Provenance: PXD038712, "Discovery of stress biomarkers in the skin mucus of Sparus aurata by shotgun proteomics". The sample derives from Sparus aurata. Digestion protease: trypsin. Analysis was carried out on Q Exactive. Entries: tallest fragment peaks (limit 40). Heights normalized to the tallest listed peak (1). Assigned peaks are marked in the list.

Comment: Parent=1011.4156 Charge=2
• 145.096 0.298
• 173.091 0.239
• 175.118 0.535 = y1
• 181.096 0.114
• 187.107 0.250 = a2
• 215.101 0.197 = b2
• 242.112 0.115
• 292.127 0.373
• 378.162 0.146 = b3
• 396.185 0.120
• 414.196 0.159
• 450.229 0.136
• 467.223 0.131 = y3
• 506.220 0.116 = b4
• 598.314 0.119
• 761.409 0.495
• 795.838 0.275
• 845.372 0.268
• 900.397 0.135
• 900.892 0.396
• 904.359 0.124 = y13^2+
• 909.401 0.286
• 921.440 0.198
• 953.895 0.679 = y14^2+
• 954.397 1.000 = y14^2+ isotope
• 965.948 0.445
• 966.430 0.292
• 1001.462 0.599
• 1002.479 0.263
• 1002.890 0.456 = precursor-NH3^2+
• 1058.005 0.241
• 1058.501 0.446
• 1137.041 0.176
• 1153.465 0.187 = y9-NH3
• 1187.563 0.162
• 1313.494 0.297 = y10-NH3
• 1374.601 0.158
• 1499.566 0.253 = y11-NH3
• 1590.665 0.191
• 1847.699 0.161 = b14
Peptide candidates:
* DVYQWC(cam)GSEC(cam)NRYER, probability 90%
PTMs: carbamidomethylation on C6 and carbamidomethylation on C10
Precursor error: +0.5 ppm
Backbone bonds with an ion: 6 of 14
Residues whose order the peaks leave open: W5-R12, Y13-E14